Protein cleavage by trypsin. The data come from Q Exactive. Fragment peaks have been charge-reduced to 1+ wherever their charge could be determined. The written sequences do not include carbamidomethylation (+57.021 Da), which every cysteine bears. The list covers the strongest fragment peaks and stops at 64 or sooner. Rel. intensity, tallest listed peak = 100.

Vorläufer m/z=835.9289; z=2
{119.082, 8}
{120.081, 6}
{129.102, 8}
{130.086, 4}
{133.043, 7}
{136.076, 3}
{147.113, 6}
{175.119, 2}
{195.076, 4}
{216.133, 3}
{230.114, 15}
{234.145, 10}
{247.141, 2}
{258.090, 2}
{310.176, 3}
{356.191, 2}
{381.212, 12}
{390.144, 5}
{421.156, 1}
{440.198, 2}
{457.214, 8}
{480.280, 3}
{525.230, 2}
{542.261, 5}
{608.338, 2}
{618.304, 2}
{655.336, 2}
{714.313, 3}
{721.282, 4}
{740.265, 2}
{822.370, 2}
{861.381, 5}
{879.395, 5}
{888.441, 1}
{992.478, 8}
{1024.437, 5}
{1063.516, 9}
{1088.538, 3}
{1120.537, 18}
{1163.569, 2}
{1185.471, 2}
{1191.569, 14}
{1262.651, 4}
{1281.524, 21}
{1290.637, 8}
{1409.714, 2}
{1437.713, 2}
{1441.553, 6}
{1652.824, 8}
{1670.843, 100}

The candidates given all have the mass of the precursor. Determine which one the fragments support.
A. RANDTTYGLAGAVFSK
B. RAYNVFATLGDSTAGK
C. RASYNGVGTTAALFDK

Pick A, RANDTTYGLAGAVFSK. Matched b and y ions per candidate: 15 for A, 1 for B and 3 for C.

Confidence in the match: very high, 99%
What each peak is: 1670.843: prec, 1120.537: b11, 1191.569: b12, 381.212: y3, 234.145: y2, 1063.516: b10, 1290.637: b13, 992.478: b9, 129.102: y1-H2O, 457.214: b4, 120.081: Imm-F, 147.113: y1, 861.381: b8-H2O, 879.395: b8, 130.086: y1-NH3, 1262.651: a13, 136.076: Imm-Y, 216.133: y2-H2O, 480.280: y4, 1437.713: b14, 608.338: y6, 1409.714: a14, 822.370: b7, 440.198: b8++